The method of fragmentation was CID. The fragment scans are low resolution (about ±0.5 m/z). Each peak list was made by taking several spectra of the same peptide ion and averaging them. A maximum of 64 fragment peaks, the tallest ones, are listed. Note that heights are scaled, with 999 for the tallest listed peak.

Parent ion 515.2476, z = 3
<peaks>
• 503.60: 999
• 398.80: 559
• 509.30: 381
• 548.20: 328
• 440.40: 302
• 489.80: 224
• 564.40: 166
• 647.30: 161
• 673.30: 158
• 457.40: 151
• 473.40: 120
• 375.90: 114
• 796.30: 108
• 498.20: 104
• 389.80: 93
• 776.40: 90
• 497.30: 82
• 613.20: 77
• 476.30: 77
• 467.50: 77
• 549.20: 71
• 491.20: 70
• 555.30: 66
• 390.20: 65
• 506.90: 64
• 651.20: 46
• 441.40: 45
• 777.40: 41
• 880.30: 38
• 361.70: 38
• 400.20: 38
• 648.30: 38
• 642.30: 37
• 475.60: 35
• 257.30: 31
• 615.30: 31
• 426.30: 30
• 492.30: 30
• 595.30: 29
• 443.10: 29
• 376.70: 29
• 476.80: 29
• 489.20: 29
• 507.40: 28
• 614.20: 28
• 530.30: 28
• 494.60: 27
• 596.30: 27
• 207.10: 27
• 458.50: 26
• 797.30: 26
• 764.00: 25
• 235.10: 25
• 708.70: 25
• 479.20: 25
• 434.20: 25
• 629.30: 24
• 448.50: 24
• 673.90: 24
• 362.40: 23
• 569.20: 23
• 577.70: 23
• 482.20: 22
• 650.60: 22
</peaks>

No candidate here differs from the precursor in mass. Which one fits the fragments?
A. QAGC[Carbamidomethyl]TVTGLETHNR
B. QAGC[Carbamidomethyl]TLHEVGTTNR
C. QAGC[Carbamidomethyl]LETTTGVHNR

QAGC[Carbamidomethyl]TLHEVGTTNR, candidate B. Number of matched b and y ions: 5 for A, 11 for B and 8 for C.

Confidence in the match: high, 99%
Assignments: p-H2O+++ = 509.30 | y5 = 548.20 | b8-H2O++ = 440.40 | b9-H2O++ = 489.80 | y10++ = 564.40 | y6 = 647.30 | y12++ = 673.30 | y8++ = 457.40 | b7-H2O++ = 375.90 | y7 = 776.40 | b6-H2O = 613.20 | y5 iso1 = 549.20 | y4 = 491.20 | y3 = 390.20 | y7 iso1 = 777.40 | y6 iso1 = 648.30 | y4 iso1 = 492.30 | y6-H2O = 629.30 | b11++ = 577.70